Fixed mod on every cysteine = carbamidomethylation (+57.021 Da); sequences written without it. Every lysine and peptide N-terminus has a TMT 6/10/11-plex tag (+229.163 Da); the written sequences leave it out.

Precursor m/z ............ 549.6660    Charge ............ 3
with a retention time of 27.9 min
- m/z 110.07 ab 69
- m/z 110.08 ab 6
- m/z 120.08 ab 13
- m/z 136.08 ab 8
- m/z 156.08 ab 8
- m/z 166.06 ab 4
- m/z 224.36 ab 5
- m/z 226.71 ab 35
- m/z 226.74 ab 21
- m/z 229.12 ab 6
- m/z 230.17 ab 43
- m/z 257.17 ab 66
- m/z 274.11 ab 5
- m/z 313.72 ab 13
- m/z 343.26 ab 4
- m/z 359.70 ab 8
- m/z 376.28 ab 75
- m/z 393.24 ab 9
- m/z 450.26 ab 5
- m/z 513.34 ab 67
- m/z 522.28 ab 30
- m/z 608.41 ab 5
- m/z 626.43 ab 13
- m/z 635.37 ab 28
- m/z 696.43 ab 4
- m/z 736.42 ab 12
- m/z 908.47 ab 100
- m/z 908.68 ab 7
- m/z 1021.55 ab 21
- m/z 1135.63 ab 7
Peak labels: 376.28 y1 +K, 513.34 y2 +H, 257.17 y2++, 626.43 y3 +L, 313.72 y3++, 393.24 b1 +Y, 522.28 b2 +E, 635.37 b3 +I, 736.42 b4 +T, 908.47 b6 +GD, 1021.55 b7 +L, 608.41 y3-H2O, 229.12 int. DL, 274.11 int. TGD, 110.07 Imm-H, 136.08 Imm-Y, 230.17 cleaved tag
Suggested sequence: YEITGDLLHK, 0.99
Calculated mass: 1645.9445 Da; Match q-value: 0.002; Order taken from the database: G5-D6

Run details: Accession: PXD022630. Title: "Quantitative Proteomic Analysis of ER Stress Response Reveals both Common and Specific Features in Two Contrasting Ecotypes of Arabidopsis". Source species: Arabidopsis thaliana. Conditions of this sample: material: whole seedlings. Proteins were proteolysed with trypsin. Recorded with HCD fragmentation (instrument: Q Exactive).